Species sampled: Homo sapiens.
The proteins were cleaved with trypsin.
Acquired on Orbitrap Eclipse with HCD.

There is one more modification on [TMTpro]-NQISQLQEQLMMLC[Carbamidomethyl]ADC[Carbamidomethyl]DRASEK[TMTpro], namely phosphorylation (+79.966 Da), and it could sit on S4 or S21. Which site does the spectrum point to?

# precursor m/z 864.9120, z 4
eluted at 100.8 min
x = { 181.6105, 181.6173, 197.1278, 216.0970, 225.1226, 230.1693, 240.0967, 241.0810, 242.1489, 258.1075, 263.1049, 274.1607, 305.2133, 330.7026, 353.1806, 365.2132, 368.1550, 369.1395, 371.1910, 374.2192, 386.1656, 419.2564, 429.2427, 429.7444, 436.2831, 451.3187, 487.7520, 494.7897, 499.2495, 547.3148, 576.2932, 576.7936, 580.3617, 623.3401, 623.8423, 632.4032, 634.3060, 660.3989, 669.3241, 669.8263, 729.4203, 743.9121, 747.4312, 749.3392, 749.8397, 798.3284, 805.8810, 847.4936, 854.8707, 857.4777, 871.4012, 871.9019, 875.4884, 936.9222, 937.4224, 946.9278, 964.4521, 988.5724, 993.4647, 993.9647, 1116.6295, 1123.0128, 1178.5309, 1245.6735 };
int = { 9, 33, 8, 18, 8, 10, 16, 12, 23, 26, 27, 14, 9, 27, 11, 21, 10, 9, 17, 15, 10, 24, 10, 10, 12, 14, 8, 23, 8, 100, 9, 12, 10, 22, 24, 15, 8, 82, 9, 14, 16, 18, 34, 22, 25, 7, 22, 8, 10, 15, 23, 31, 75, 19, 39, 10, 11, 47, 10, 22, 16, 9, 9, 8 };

The site that agrees with b4 at 747.4312, b5 at 875.4884 and b6 at 988.5724 is S21 and not S4. It is on S21, making the peptide [TMTpro]-NQISQLQEQLMMLC[Carbamidomethyl]ADC[Carbamidomethyl]DRAS[Phospho]EK[TMTpro].

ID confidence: very strong, 99%
Peaks accounted for: 547.3148 = b2 | 660.3989 = b3 | 875.4884 = b5 | 988.5724 = b6 | 937.4224 = y13-H3PO4^2+ isotope | 747.4312 = b4 | 871.9019 = y12-H3PO4^2+ isotope | 258.1075 = int QE | 749.8397 = y10-H3PO4^2+ isotope | 419.2564 = b1 | 871.4012 = y12-H3PO4^2+ | 242.1489 = int QI | 805.8810 = y11-H3PO4^2+ | 749.3392 = y10-H3PO4^2+ | 993.9647 = y14-H3PO4^2+ isotope | 936.9222 = y13-H3PO4^2+ | 216.0970 = int SQ | 371.1910 = int LQE | 240.0967 = int QE-H2O | 1116.6295 = b7 | 729.4203 = b4-H2O | 632.4032 = a3 | 857.4777 = b5-H2O | 451.3187 = y1 | 669.8263 = y9-H3PO4^2+ isotope | 576.7936 = y7-H3PO4^2+ isotope | 353.1806 = int LQE-H2O | 386.1656 = int QEQ | 993.4647 = y14-H3PO4^2+ | 854.8707 = y11^2+ | 580.3617 = y2 | 368.1550 = int QEQ-H2O | 305.2133 = whole tag | 576.2932 = y7-H3PO4^2+ | 669.3241 = y9-H3PO4^2+ | 1245.6735 = b8 | 847.4936 = a5 | 487.7520 = y5^2+ | 499.2495 = int QLQE | 798.3284 = y10^2+